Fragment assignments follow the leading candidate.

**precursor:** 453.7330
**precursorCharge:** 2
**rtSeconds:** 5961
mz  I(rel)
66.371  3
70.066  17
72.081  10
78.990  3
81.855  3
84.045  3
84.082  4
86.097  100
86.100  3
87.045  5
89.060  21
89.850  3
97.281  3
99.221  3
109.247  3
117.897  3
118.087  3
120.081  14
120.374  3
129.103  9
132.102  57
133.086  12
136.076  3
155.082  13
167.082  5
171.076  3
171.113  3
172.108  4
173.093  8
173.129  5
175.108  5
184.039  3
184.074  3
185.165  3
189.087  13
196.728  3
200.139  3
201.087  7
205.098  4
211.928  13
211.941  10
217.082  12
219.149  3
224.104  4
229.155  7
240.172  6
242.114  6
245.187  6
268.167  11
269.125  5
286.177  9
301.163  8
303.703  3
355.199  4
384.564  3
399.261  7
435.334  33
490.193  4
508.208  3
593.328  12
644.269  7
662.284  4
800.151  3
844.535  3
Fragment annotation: {"70.066": "imm(P)", "84.045": "imm(E-H2O)", "86.097": "imm(L/I)", "120.081": "imm(F)", "132.102": "y1", "155.082": "PG internal", "171.113": "GL internal", "189.087": "a2", "205.098": "FG internal", "217.082": "b2", "224.104": "GSP-H2O internal", "242.114": "GSP internal", "245.187": "y2", "268.167": "PGL internal", "355.199": "SPGL internal", "399.261": "y4", "490.193": "b5-H2O", "508.208": "b5", "644.269": "b7-H2O", "662.284": "b7"}
Proposed sequence: SEFGSPGLL
Certainty: strong
Mods: none | Formula: C41H63N9O14 | Calculated mass: 905.4494 Da | Explained intensity: 53% | Stretches of unproven order: S1-E2, F3-S5, P6-G7

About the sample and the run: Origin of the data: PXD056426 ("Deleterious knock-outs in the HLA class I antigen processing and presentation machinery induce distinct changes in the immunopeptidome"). Organism of origin: Homo sapiens. The sample: strain: HAP1; material: cultured cells; extract: HLA class I immunopeptides (W6/32 immunoprecipitation). Digestion protocol: none (no protease). Data were collected with HCD fragmentation on Q Exactive HF.